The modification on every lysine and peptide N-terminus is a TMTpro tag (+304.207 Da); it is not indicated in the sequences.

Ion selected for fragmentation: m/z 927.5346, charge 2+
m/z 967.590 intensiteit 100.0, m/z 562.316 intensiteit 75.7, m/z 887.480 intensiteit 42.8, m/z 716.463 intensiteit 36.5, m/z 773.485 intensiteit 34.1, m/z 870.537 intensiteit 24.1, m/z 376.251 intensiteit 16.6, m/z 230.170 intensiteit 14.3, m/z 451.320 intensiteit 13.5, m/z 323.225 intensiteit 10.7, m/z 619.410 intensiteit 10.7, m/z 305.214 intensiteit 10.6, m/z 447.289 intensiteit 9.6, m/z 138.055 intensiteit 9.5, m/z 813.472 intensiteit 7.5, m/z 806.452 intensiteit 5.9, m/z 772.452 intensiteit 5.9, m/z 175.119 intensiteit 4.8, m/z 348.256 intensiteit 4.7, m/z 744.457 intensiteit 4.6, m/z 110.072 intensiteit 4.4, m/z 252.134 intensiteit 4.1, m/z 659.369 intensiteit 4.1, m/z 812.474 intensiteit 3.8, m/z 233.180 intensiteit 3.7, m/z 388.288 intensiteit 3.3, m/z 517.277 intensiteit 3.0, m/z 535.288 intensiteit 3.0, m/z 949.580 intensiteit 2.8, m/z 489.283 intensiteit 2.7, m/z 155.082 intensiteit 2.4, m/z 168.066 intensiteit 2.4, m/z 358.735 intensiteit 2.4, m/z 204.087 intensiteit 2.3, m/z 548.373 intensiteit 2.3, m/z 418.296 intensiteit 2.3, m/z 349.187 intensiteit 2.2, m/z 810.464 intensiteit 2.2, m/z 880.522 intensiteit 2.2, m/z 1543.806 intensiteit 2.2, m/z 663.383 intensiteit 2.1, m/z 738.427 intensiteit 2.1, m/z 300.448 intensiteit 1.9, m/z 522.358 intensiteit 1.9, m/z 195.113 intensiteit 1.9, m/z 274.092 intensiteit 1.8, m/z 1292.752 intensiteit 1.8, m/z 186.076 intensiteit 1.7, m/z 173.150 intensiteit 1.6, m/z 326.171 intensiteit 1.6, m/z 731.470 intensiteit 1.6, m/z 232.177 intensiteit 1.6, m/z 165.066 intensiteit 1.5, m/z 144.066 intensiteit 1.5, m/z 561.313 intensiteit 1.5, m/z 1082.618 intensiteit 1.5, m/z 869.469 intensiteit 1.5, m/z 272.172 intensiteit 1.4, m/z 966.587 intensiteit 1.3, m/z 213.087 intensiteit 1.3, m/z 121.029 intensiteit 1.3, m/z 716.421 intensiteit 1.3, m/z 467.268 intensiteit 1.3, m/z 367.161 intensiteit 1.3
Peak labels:
451.320 → y(1) +K
522.358 → y(2) +A
619.410 → y(3) +P
716.463 → y(4) +P
773.485 → y(5) +G
870.537 → y(6) +P
967.590 → y(7) +P
1082.618 → y(8) +D
1292.752 → y(10) +PI
376.251 → b(1) +A
447.289 → b(2) +A
562.316 → b(3) +D
659.369 → b(4) +P
772.452 → b(5) +I
887.480 → b(6) +D
869.469 → b(6)-H2O
348.256 → a(1)
744.457 → a(5)
155.082 → internal PG
195.113 → internal PP
213.087 → internal DP
252.134 → internal PPG
326.171 → internal DPI
349.187 → internal PPGP
367.161 → internal DPPG
517.277 → internal PPGPPA
305.214 → tag ion
Ranking:
* AADPIDPPGPPAK, probability 99%
PTMs: only the fixed ones
Formula: C72[13C]14H138N16[15N]4O24
Calculated monoisotopic mass: 1853.0544 Da
Mass error: +0.1 ppm
Matched intensity: 78%
Backbone bonds with an ion: 12 of 12
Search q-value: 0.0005
Protein's organism: Homo sapiens
Observed mass: 1853.055 Da
Residues the ladder does not order: none

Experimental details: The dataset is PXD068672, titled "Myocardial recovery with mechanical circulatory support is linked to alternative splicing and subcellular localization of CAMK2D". The sample under study is from Homo sapiens. The study looks for molecular signatures of myocardial recovery after left ventricular assist device (LVAD) support in heart failure. Paired pre- and post-LVAD left ventricular samples from responders and non-responders, plus non-failing control hearts, were profiled by TMTpro quantitative proteomics and phosphoproteomics. The sample was digested using trypsin. Instrument: Q Exactive HF-X. The peak lists were processed by MaxQuant, which moves fragments of known charge to their 1+ m/z.